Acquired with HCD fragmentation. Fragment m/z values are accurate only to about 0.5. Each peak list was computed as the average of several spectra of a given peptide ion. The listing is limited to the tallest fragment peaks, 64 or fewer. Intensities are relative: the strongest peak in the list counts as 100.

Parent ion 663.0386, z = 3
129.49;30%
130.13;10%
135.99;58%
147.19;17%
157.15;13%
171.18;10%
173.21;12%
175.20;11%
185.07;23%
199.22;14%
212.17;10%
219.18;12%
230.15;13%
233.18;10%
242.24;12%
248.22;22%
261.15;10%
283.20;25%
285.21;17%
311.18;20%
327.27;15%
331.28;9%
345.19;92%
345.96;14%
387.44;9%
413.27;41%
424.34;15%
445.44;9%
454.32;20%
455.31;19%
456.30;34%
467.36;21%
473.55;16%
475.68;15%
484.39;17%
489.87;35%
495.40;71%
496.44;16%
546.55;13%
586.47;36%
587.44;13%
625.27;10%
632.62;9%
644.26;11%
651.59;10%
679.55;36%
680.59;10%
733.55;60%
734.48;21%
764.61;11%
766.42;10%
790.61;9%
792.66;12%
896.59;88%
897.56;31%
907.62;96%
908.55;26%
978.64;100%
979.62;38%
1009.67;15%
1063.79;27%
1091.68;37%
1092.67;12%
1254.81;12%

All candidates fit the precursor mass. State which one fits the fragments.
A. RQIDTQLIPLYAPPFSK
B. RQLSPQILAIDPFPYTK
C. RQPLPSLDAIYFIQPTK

Pick C, RQPLPSLDAIYFIQPTK.

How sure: 99%
Peak annotations: 130.13 is y1-17 | 135.99 is immonium Y | 147.19 is y1 | 173.21 is y3(2+) | 248.22 is y2 | 285.21 is b2 | 327.27 is y3-18 | 345.19 is y3 | 445.44 is b8-18(2+) | 454.32 is b8(2+) | 456.30 is y4-17 | 467.36 is a4 | 489.87 is b9(2+) | 495.40 is b4 | 496.44 is b4 M+1 | 546.55 is b10(2+) | 586.47 is y5 | 587.44 is y5 M+1 | 679.55 is b6 | 680.59 is b6 M+1 | 733.55 is y6 | 734.48 is y6 M+1 | 764.61 is a7 | 792.66 is b7 | 896.59 is y7 | 897.56 is y7 M+1 | 907.62 is b8 | 908.55 is b8 M+1 | 978.64 is b9 | 979.62 is b9 M+1 | 1009.67 is y8 | 1091.68 is b10 | 1092.67 is b10 M+1 | 1254.81 is b11